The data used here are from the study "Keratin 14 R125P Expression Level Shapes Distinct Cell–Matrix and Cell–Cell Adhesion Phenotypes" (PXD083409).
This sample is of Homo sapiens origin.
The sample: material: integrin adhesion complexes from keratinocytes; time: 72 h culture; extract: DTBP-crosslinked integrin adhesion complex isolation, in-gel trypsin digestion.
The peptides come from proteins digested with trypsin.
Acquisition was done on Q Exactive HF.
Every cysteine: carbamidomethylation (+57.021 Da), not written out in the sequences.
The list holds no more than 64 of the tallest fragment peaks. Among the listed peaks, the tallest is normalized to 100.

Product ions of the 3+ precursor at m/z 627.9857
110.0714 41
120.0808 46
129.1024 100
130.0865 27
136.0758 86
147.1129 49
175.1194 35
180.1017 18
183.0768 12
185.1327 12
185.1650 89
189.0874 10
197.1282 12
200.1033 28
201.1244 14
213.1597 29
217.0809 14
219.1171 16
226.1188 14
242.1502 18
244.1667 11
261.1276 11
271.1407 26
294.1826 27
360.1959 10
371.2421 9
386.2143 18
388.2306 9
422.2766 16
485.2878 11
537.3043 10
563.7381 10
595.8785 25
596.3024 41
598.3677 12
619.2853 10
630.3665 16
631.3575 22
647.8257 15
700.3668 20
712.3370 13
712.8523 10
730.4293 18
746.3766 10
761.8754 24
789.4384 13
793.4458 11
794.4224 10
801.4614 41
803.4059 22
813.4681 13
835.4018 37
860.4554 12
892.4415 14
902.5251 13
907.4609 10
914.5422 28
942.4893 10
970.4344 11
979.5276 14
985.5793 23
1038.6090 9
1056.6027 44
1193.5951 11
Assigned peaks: y1 +K (147.1129); y2 +F (294.1826); y3 +K (422.2766); y4 +D (537.3043); y5 +Y (700.3668); y7 +EI (942.4893); y9 +HN (1193.5951); y10^2 +T (647.8257); y12^2 +VE (761.8754); y13^2 +M[Oxidation] (835.4018); b2 +VL (213.1597); b3 +M[Oxidation] (360.1959); y1-H2O (129.1024); y1-NH3 (130.0865); a2 (185.1650); imm(H) (110.0714); imm(F) (120.0808); imm(Y) (136.0758)
Assignment: VLM[Oxidation]VETHNEIYDKFK (very strong, 99%)
Chemical formula: C85H132N20O26S
Precursor mass error: +0.5 ppm
Backbone bonds with an ion: 10 of 14
Protein match: Transforming growth factor beta-1 proprotein (TGFB1, P01137)
Neutral mass: 1880.935 Da